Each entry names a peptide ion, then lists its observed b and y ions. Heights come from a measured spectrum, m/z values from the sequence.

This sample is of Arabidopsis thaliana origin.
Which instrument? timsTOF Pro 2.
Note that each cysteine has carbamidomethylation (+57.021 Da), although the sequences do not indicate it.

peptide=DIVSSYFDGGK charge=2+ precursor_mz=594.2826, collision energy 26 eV
773.346 ... 999 = y7
415.219 ... 719 = b4
959.447 ... 617 = y9
328.187 ... 439 = b3
860.378 ... 439 = y8
261.156 ... 369 = y3
686.314 ... 210 = y6

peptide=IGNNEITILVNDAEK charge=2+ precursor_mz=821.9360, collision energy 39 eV
576.262 ... 999 = y5
641.325 ... 867 = b6
742.373 ... 760 = b7
528.241 ... 603 = b5
675.331 ... 603 = y6
788.415 ... 603 = y7
1002.547 ... 502 = y9
968.541 ... 408 = b9
1115.631 ... 396 = y10
901.499 ... 383 = y8
462.219 ... 339 = y4

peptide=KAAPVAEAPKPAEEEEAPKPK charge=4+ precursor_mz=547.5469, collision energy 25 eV
824.415 ... 999 = b16 2+
859.933 ... 789 = b17 2+
612.809 ... 666 = y11 2+
798.436 ... 648 = y7
538.335 ... 637 = b6
695.372 ... 631 = b14 2+
372.261 ... 596 = y3
469.313 ... 485 = y4
835.467 ... 473 = b9
910.475 ... 467 = y17 2+
725.383 ... 403 = y13 2+
1056.521 ... 403 = y9
667.377 ... 339 = b7
669.393 ... 327 = y6
467.298 ... 298 = b5
738.414 ... 245 = b8
760.901 ... 140 = y14 2+

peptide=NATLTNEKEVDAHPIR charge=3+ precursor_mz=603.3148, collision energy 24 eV
811.928 ... 999 = y14 2+
597.317 ... 932 = y10 2+
704.863 ... 851 = y12 2+
744.352 ... 823 = b7
522.315 ... 810 = y4
708.379 ... 742 = y6
654.339 ... 688 = y11 2+
847.447 ... 682 = y15 2+
761.405 ... 621 = y13 2+
1286.622 ... 607 = b12
807.447 ... 500 = y7
593.352 ... 486 = y5
385.256 ... 472 = y3
1064.585 ... 419 = y9

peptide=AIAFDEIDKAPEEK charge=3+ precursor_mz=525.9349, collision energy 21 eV
502.258 ... 999 = b9 2+
696.338 ... 800 = y12 2+
587.285 ... 672 = y10 2+
752.880 ... 406 = y13 2+
502.251 ... 381 = y4
529.772 ... 340 = y9 2+
816.410 ... 203 = y7

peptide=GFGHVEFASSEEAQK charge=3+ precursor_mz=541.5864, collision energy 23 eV
691.326 ... 999 = y6
423.201 ... 722 = b8 2+
774.357 ... 668 = b7
627.289 ... 544 = b6
778.358 ... 519 = y7
498.246 ... 480 = b5
845.394 ... 475 = b8
475.251 ... 440 = y4
604.294 ... 366 = y5
932.426 ... 208 = b9
849.395 ... 193 = y8

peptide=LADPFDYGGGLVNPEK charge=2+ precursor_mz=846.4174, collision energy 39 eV
373.208 ... 999 = y3
487.251 ... 900 = y4
1033.531 ... 820 = y10
659.304 ... 794 = b6
936.410 ... 767 = b9
870.468 ... 721 = y9
300.155 ... 675 = b3
822.367 ... 655 = b7
544.277 ... 609 = b5
1148.558 ... 490 = y11
1319.627 ... 463 = b13
813.446 ... 450 = y8
1295.627 ... 384 = y12
586.320 ... 351 = y5
756.425 ... 278 = y7
1205.584 ... 278 = b12
397.208 ... 165 = b4
1392.679 ... 126 = y13

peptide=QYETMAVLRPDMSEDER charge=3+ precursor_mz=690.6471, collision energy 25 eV
567.746 ... 999 = y9 2+
774.861 ... 910 = y13 2+
709.341 ... 865 = y12 2+
624.288 ... 827 = y10 2+
673.822 ... 821 = y11 2+
889.906 ... 757 = y15 2+
546.779 ... 656 = b9 2+
978.383 ... 623 = y8
304.162 ... 433 = y2

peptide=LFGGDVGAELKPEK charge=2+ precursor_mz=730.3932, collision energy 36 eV
373.208 ... 999 = y3
490.230 ... 507 = b5
501.303 ... 476 = y4
318.181 ... 450 = b3
1087.578 ... 424 = b11
871.488 ... 326 = y8
743.430 ... 295 = y6
1199.627 ... 243 = y12
846.399 ... 228 = b9
614.387 ... 47 = y5
970.557 ... 47 = y9